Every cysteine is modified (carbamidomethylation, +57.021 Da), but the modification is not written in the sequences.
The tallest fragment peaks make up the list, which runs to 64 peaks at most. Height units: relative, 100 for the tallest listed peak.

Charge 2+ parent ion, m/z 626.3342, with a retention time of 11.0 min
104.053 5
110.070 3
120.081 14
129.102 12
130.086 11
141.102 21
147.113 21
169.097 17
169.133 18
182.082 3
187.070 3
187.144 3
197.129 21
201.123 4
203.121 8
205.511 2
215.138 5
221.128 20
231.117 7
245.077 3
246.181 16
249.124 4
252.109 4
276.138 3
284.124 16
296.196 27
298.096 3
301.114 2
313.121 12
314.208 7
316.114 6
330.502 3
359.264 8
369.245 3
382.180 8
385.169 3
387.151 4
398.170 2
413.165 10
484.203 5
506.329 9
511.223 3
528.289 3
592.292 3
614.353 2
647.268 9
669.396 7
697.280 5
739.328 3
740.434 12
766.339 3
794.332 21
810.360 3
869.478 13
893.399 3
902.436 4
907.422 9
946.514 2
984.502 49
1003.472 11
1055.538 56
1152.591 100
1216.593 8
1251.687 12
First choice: VPADEAYFIVK
Confidence: very strong, 99%
PTMs: none | Chemical formula: C60H90N12O17 | Theoretical neutral mass: 1250.6547 Da | Bond coverage: 10 of 10 | Stretches of unproven order: none
Explained peaks:
104.053 5 none
110.070 3 none
120.081 14 immonium F
129.102 12 y1-H2O
130.086 11 y1-NH3
141.102 21 int(PA-CO)
147.113 21 y1
169.097 17 int(PA)
169.133 18 a2
182.082 3 none
187.070 3 int(AD)
187.144 3 none
197.129 21 b2
201.123 4 none
203.121 8 none
205.511 2 none
215.138 5 none
221.128 20 none
231.117 7 none
245.077 3 int(DE)
246.181 16 y2
249.124 4 none
252.109 4 none
276.138 3 none
284.124 16 int(PAD)
296.196 27 none
298.096 3 none
301.114 2 none
313.121 12 none
314.208 7 none
316.114 6 int(ADE)
330.502 3 none
359.264 8 y3
369.245 3 none
382.180 8 none
385.169 3 none
387.151 4 int(ADEA)
398.170 2 none
413.165 10 int(PADE)
484.203 5 int(PADEA)
506.329 9 y4
511.223 3 none
528.289 3 none
592.292 3 none
614.353 2 none
647.268 9 int(PADEAY)
669.396 7 y5
697.280 5 none
739.328 3 none
740.434 12 y6
766.339 3 none
794.332 21 none
810.360 3 none
869.478 13 y7
893.399 3 b8
902.436 4 none
907.422 9 none
946.514 2 none
984.502 49 y8
1003.472 11 none
1055.538 56 y9
1152.591 100 y10
1216.593 8 none
1251.687 12 none

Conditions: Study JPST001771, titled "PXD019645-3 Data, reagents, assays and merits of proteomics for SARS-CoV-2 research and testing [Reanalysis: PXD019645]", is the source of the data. Conditions of this sample: material: cells. Digest: trypsin. MS instrument: Orbitrap Fusion Lumos.